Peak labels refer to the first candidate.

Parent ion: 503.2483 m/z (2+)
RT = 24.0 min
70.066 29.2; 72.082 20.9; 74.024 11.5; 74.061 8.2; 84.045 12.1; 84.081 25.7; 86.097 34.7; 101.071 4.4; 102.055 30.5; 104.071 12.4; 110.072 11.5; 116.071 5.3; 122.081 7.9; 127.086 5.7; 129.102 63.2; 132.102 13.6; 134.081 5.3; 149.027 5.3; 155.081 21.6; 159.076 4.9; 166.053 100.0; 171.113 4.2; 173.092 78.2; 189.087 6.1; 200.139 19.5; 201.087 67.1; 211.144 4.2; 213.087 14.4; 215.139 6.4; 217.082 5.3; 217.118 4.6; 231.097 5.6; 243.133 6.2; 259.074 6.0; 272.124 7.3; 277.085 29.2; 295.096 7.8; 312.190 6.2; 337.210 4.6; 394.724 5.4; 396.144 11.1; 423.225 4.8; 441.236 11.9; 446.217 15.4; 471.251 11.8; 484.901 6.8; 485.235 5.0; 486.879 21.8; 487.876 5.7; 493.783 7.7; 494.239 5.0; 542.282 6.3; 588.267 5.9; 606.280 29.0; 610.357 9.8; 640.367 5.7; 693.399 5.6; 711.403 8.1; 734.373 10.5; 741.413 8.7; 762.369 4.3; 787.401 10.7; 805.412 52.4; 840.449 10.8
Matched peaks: 166.053 is y1, 295.096 is y2, 396.144 is y3, 606.280 is y5, 734.373 is y6, 805.412 is y7, 201.087 is b2, 272.124 is b3, 610.357 is b6, 711.403 is b7, 840.449 is b8, 231.097 is y2-CH4SO, 277.085 is y2-H2O, 542.282 is y5-CH4SO, 588.267 is y5-H2O, 741.413 is y7-CH4SO, 787.401 is y7-H2O, 693.399 is b7-H2O, 173.092 is a2, 471.251 is precursor-CH4SO++, 494.239 is precursor-H2O++, 200.139 is internal-AK, 211.144 is internal-PI, 215.139 is internal-IT, 312.190 is internal-PIT, 441.236 is internal-PITE, 70.066 is Imm-P, 74.061 is Imm-T, 84.045 is Imm-E-H2O, 84.081 is Imm-K-NH3, 86.097 is Imm-L/I, 102.055 is Imm-E
Candidate peptides:
1. AEAKPITEM(ox) [0.99]
Modifications: oxidation on M9
Precursor mass error: -2.8 ppm
Cleavages seen: 6 of 8
Taxon: Homo sapiens
Neutral mass: 1004.482 Da
Residues whose order the peaks leave open: A1-E2, P5-I6

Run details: Taxon: Homo sapiens. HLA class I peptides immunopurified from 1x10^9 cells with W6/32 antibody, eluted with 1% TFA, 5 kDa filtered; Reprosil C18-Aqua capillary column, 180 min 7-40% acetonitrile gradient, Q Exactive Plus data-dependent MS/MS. Sample conditions: strain: HMy2.C1R transfected with HLA-B*40:02; material: B lymphoblastoid cells; extract: HLA class I-bound peptides (W6/32 immunoaffinity, acid elution). No protease step here; the peptides were measured undigested. The spectra were recorded with HCD fragmentation.